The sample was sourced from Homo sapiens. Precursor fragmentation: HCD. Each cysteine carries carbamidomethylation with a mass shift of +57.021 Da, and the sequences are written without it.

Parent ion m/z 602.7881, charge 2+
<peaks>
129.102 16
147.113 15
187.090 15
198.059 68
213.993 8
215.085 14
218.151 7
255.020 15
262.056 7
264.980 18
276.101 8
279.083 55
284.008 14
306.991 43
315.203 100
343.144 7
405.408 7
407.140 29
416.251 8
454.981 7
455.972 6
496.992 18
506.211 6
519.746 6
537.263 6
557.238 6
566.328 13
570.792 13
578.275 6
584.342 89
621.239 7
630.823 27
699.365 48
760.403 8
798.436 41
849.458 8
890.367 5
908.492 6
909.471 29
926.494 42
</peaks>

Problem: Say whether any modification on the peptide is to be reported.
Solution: Yes, specifically oxidation on M2.

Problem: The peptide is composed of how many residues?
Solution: The peptide is 11 residues long.

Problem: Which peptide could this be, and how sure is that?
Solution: MM(ox)QVDPATPAK
Confidence: probable, 90%
Lower-ranked matches: M(ox)MQVDPATPAK, outside chance, 10%
The doubt is over which residue is modified.

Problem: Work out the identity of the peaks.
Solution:
* 147.113 = y1
* 218.151 = y2
* 315.203 = y3
* 416.251 = y4
* 584.342 = y6
* 699.365 = y7
* 798.436 = y8
* 926.494 = y9
* 537.263 = y10++
* 279.083 = b2
* 407.140 = b3
* 506.211 = b4
* 621.239 = b5
* 890.367 = b8
* 129.102 = y1-H2O
* 566.328 = y6-H2O
* 908.492 = y9-H2O
* 909.471 = y9-NH3
* 215.085 = b2-CH4SO
* 343.144 = b3-CH4SO
* 557.238 = b5-CH4SO
* 570.792 = p-CH4SO++
* 276.101 = internal-M(ox)Q

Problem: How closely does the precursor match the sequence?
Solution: The calculated m/z comes out at 602.7887, for an error of -0.9 ppm.

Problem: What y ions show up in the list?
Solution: y1, y2, y3, y4, y6, y7, y8, y9 and y10.

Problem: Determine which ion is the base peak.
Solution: m/z 315.203 = y3; the last 3 residues (PAK), charge 1+.